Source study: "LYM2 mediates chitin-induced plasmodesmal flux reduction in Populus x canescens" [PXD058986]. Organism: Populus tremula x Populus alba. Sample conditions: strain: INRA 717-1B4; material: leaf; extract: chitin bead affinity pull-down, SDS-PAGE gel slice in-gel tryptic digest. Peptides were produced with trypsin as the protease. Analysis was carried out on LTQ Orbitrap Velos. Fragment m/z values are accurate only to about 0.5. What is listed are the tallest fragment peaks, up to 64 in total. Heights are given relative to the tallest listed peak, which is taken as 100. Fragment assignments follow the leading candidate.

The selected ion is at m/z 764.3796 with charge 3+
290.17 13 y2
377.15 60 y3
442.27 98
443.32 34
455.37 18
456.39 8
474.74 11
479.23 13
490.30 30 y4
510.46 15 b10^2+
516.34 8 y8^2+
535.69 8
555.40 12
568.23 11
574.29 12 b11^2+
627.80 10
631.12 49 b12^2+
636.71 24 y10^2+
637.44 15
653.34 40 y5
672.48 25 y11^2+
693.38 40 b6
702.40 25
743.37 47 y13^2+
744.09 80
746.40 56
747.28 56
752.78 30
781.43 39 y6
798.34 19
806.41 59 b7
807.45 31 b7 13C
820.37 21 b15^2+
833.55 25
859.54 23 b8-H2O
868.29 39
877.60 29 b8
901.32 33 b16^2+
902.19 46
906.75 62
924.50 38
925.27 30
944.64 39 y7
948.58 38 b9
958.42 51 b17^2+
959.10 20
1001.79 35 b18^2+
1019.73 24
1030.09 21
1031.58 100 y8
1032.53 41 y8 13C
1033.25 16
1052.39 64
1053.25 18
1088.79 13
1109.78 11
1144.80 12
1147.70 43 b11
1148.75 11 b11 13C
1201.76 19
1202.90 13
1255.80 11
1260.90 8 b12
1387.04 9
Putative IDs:
- YTDEALIAAAQLSYQYISDR (confidence 0.99)
Modifications: none
Chemical formula: C102H155N25O35
Theoretical neutral mass: 2290.1117 Da
Precursor mass error: +2.3 ppm
Bonds covered: 13 of 19
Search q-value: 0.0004
Order not fixed by the main ion series: Y1-L6, D19-R20